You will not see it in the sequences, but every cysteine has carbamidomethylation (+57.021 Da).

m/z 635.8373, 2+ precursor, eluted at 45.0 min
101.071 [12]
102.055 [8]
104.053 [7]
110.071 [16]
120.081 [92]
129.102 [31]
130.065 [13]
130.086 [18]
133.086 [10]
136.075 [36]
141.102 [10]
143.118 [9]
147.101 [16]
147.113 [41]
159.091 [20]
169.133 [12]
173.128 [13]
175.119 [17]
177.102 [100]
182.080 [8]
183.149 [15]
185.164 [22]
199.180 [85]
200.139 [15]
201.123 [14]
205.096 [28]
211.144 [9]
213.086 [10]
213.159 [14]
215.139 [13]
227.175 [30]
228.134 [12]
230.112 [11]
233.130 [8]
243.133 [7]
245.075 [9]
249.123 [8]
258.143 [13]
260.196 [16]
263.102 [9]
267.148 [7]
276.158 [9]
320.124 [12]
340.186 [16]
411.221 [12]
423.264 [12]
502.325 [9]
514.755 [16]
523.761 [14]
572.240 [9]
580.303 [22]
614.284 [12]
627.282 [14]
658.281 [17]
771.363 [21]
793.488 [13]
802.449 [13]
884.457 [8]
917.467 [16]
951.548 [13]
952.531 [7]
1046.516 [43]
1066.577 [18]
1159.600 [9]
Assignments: [(120.081, "imm F"), (129.102, "y(1)-18"), (130.086, "y(1)-17"), (136.075, "imm Y"), (147.113, "y(1)"), (177.102, "a(2)"), (205.096, "b(2)"), (258.143, "int. SGL"), (260.196, "y(2)"), (320.124, "b(3)"), (423.264, "y(3)"), (793.488, "y(7)"), (951.548, "y(9)"), (1066.577, "y(10)")]
Likeliest peptide: GFDGTSGLLYLK - very strong
Mass error: -0.4 ppm
Backbone bonds with an ion: 6 of 11
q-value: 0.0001
Measured neutral mass: 1269.660 Da
Residues whose order the peaks leave open: G1-F2, G4-T5, S6-L9

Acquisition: Organism(s): Arabidopsis thaliana. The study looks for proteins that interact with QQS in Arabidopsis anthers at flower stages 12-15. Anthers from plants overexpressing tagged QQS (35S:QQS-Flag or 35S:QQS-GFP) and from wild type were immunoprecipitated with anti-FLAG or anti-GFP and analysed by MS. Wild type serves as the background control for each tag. Anthers at flower stages 12-15 were collected; proteins were immunoprecipitated via the FLAG or GFP tag and analysed by LC-MS/MS on an LTQ instrument. The sample: material: anthers; time: flower stage 12-15; genotype: QQS overexpression (35S:QQS-GFP); extract: anti-GFP immunoprecipitation. Protein digestion was performed with trypsin. Setup: LTQ, HCD.